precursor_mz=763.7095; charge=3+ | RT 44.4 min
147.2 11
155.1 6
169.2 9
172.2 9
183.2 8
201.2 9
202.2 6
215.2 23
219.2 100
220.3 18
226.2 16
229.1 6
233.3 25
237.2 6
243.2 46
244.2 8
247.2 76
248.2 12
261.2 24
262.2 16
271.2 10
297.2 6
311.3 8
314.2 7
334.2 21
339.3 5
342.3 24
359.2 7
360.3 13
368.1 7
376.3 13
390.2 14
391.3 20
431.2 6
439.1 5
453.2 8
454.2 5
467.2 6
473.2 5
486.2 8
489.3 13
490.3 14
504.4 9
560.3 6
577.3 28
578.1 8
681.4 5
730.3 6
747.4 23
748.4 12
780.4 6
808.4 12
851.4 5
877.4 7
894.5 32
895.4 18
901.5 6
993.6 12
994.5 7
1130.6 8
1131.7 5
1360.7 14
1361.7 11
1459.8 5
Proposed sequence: VFLEVGNAVDDHVFGISNNDK [confident]
Modifications: none
Formula: C101H153N27O34
Bond coverage: 15 of 20
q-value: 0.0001
Protein match: Protein disulfide-isomerase (LOC551435, A0A7M7SQD3)
Position in protein: 169-189
Fragment assignments:
147.2 11 y1
155.1 6 ?
169.2 9 ?
172.2 9 ?
183.2 8 ?
201.2 9 ?
202.2 6 ?
215.2 23 ?
219.2 100 a2
220.3 18 ?
226.2 16 ?
229.1 6 b2-H2O
233.3 25 ?
237.2 6 ?
243.2 46 ?
244.2 8 ?
247.2 76 b2
248.2 12 ?
261.2 24 ?
262.2 16 y2
271.2 10 ?
297.2 6 ?
311.3 8 ?
314.2 7 ?
334.2 21 ?
339.3 5 ?
342.3 24 b3-H2O
359.2 7 y3-NH3
360.3 13 b3
368.1 7 ?
376.3 13 y3
390.2 14 ?
391.3 20 ?
431.2 6 ?
439.1 5 ?
453.2 8 ?
454.2 5 ?
467.2 6 ?
473.2 5 y4-NH3
486.2 8 ?
489.3 13 b4
490.3 14 y4
504.4 9 ?
560.3 6 y5-NH3
577.3 28 y5
578.1 8 y5 isotope
681.4 5 ?
730.3 6 ?
747.4 23 y7
748.4 12 y7 isotope
780.4 6 ?
808.4 12 ?
851.4 5 y16 2+
877.4 7 y8-NH3
894.5 32 y8
895.4 18 y8 isotope
901.5 6 ?
993.6 12 y9
994.5 7 y9 isotope
1130.6 8 y10
1131.7 5 y10 isotope
1360.7 14 y12
1361.7 11 y12 isotope
1459.8 5 y13

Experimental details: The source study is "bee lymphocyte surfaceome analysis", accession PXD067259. Origin (species): Apis mellifera. Conditions of this sample: material: hemocytes; extract: cell-surface tryptic shaving peptides. Digest: trypsin. Fragmentation was carried out by HCD, with Orbitrap Exploris 240 as the instrument. Fragments were measured at unit resolution, so match them within 0.5 m/z.